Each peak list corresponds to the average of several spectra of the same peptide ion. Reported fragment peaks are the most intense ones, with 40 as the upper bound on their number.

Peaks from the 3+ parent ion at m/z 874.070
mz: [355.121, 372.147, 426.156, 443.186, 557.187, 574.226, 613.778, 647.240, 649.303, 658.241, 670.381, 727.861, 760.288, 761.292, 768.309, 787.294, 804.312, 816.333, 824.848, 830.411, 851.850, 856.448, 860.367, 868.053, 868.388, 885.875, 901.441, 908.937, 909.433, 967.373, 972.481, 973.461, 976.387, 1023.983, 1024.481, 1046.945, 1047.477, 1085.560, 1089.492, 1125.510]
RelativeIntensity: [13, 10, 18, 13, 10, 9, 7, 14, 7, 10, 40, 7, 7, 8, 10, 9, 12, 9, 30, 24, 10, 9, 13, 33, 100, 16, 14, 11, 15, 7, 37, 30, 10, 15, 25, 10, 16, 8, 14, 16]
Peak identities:
868.388 → precursor-NH3³⁺
670.381 → y6
972.481 → y9
868.053 → precursor-H2O³⁺
973.461 → y17²⁺
824.848 → b14²⁺
1024.481 → y18²⁺ 13C
830.411 → y7
426.156 → b4-NH3
909.433 → y16²⁺ 13C
1023.983 → y18²⁺
901.441 → y8
1089.492 → y19²⁺
860.367 → b15²⁺
355.121 → b3-NH3
443.186 → b4
804.312 → b7
908.937 → y16²⁺
658.241 → b6-NH3
768.309 → b13²⁺
372.147 → b3
851.850 → b15-NH3²⁺
557.187 → b5-NH3
574.226 → b5
787.294 → b7-NH3
816.333 → b14-NH3²⁺
1085.560 → y10
967.373 → b17-NH3²⁺
727.861 → y13²⁺
Ranking: {"QDQAMTEAYQHTMIAAC[+57.0215]PVAEVR": "firm, 99%"}
Monoisotopic mass: 2619.1880 Da
Intensity explained: 82%

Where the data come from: The sample derives from Zea mays. Acquired with CID fragmentation.